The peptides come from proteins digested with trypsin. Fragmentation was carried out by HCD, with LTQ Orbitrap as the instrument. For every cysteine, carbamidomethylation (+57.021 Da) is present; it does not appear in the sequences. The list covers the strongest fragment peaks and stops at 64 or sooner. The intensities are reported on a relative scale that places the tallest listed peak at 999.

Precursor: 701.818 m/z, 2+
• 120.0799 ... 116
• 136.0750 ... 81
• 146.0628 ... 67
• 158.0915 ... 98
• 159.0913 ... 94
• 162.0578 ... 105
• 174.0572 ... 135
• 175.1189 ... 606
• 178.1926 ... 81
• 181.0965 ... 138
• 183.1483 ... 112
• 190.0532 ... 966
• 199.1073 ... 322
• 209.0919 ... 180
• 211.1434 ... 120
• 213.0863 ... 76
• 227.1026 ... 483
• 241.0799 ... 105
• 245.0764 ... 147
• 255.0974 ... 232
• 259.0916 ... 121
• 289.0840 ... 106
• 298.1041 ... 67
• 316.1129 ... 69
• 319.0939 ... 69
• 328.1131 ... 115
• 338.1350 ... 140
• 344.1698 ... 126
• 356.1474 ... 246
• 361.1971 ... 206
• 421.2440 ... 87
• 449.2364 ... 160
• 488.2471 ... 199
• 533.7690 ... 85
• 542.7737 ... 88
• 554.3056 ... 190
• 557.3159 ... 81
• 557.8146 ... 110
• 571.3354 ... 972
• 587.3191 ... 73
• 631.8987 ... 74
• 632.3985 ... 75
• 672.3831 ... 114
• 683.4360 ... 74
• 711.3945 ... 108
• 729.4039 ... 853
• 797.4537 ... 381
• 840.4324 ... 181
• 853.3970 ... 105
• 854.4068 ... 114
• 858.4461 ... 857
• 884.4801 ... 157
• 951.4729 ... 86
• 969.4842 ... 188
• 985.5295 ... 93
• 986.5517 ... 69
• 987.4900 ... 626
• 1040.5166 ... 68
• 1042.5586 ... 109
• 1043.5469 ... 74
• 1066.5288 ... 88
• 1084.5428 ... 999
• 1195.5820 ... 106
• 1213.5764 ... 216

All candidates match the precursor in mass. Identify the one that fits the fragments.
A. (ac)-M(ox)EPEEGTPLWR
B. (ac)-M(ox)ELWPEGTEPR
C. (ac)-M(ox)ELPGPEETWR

A, namely (ac)-M(ox)EPEEGTPLWR.

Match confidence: high
Assigned peaks: 158.09 -> y1-NH3 | 159.09 -> W immonium | 162.06 -> a1 | 175.12 -> y1 | 181.10 -> int. TP-H2O | 183.15 -> int. PL-CO | 190.05 -> b1 | 199.11 -> int. TP | 209.09 -> int. EP-H2O | 211.14 -> int. PL | 227.10 -> int. EP | 241.08 -> int. EE-H2O | 255.10 -> b2-CH4SO | 259.09 -> int. EE | 298.10 -> int. EEG-H2O | 316.11 -> int. EEG | 319.09 -> b2 | 338.14 -> int. EPE-H2O | 344.17 -> y2-NH3 | 356.15 -> int. EPE | 361.20 -> y2 | 533.77 -> y9-H2O^2 | 542.77 -> y9^2 | 554.31 -> y4-NH3 | 571.34 -> y4 | 672.38 -> y5 | 711.39 -> y6-H2O | 729.40 -> y6 | 840.43 -> y7-H2O | 858.45 -> y7 | 969.48 -> y8-H2O | 987.49 -> y8 | 1066.53 -> y9-H2O | 1084.54 -> y9 | 1195.58 -> y10-H2O | 1213.58 -> y10